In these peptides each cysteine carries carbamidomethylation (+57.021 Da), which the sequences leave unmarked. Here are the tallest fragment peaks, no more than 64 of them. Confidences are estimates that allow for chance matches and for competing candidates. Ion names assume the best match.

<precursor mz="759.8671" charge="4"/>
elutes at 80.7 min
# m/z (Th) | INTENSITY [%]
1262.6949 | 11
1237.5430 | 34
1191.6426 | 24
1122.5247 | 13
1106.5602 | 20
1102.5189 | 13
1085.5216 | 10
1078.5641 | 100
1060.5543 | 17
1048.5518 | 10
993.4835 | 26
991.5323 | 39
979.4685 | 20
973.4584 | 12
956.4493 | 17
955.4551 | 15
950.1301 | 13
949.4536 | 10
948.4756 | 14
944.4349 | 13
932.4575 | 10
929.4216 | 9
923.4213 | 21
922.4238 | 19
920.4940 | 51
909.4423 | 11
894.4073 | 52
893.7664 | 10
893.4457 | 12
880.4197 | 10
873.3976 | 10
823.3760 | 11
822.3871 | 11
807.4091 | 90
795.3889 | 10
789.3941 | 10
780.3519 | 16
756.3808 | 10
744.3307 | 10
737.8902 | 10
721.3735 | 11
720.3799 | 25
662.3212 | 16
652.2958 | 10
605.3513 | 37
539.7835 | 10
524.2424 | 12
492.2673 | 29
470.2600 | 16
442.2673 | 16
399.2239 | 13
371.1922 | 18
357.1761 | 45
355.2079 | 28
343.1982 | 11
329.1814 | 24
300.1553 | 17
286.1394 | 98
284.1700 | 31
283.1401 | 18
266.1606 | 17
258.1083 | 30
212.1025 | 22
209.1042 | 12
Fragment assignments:
y2: 284.1700
y3: 355.2079
y4: 492.2673
y5: 605.3513
y6: 720.3799
y7: 807.4091
y8: 920.4940
y9: 991.5323
y10: 1078.5641
y10^2+: 539.7835
y11: 1191.6426
y12: 1262.6949
b3: 286.1394
b4: 357.1761
b5: 470.2600
b8: 756.3808
y2-H2O: 266.1606
y7-H2O: 789.3941
y10-H2O: 1060.5543
a4: 329.1814
a5: 442.2673
int(AH): 209.1042
int(PN): 212.1025
int(ADA): 258.1083
int(PNA): 283.1401
int(DAL): 300.1553
int(ALSA): 343.1982
int(ADAL): 371.1922
Best match: VADALTNAVAHVDDM(ox)PNALSALSDLHAHK, carrying an aluminium ion in place of three protons (+23.958 Da) at an undetermined site - 75%; alternatively VADALTNAVAH(ox)VDDMPNALSALSDLHAHK with an aluminium ion in place of three protons (+23.958 Da) (unlocalised) - 10%
The peaks do not settle the modification site.
Protein match: Hemoglobin subunit alpha (HBA1, P69905)
Species: Homo sapiens

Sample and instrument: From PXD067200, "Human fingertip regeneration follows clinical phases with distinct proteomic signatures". The sample originates from Homo sapiens. Sample details: material: wound fluid; clinical group: fingertip amputation wound; treatment: silicone finger cap. Protein cleavage by trypsin. For these measurements the instrument was Q Exactive HF.